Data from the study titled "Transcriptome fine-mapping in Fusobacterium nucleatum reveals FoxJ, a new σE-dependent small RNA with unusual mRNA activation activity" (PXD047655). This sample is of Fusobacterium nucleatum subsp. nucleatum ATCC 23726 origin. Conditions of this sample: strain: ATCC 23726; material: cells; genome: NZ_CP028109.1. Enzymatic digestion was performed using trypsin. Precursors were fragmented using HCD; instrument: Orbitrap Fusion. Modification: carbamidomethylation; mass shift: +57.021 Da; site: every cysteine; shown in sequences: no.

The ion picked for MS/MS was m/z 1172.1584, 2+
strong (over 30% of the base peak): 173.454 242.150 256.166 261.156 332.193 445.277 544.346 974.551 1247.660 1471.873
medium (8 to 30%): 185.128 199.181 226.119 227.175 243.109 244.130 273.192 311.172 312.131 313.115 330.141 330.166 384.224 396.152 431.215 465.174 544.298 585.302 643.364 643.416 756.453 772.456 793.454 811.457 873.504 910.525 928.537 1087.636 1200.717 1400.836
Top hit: AAIQNSTSVASLLLTTEVVIANK, confident
Chemical formula: C102H179N27O35
Theoretical neutral mass: 2342.3057 Da
Backbone bonds with an ion: 15 of 22
Protein match: Chaperonin GroEL (groEL, Q8R5X7)
Protein positions: 499-521
Measured neutral mass: 2342.302 Da
Peak assignments:
internal AI: 185.128
internal LL-CO: 199.181
internal LL: 227.175
internal IQ: 242.150
internal QN: 243.109
y2-NH3: 244.130
b3: 256.166
y2: 261.156
internal QNS-H2O: 312.131
internal QNS: 330.141
internal TEV: 330.166
y3: 332.193
b4: 384.224
internal TTEV: 431.215
y4: 445.277
y5: 544.346
b6: 585.302
y6: 643.416
y7: 772.456
y8: 873.504
y9: 974.551
y10: 1087.636
y11: 1200.717
y13: 1400.836
y14: 1471.873